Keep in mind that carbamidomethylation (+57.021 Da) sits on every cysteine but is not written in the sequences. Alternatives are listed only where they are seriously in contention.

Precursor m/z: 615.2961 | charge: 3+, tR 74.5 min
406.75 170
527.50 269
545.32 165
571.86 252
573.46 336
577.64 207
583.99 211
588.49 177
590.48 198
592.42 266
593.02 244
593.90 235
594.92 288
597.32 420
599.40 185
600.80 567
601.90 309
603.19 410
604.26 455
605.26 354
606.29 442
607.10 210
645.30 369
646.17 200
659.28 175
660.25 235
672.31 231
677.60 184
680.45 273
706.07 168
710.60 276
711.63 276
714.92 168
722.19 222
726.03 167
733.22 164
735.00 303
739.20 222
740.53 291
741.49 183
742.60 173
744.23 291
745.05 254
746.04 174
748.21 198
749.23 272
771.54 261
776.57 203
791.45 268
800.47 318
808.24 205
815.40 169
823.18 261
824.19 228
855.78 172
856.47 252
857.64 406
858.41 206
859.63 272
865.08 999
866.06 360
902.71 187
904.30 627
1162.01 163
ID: HNPTETILFMGQVMEP
Confidence: 90%
Next best: n/a
Molecular formula: C81H126N20O25S2 | Share of listed intensity explained: 19% | Bonds covered: 7 of 15 | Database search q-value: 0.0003 | From protein: Plasminogen activator inhibitor 1 (Serpine1, P22777) | Protein positions: 387-402 | Observed mass: 1842.866 Da | Order taken from the database: H1-T6, I7-F9, Q12-V13
Annotated peaks:
* 603.19 = y5
* 660.25 = y6
* 791.45 = y7
* 680.45 = b6
* 527.50 = b9++
* 593.02 = b10++
* 735.00 = b13++
* 800.47 = b14++
* 865.08 = b15++

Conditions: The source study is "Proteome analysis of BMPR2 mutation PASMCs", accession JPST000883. The sample derives from Mus musculus. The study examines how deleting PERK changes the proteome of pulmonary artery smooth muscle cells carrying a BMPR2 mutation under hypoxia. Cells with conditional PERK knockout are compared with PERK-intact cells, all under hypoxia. The protease here was trypsin. Instrument of acquisition: Orbitrap Fusion ETD. Fragments were measured at unit resolution, so match them within 0.5 m/z.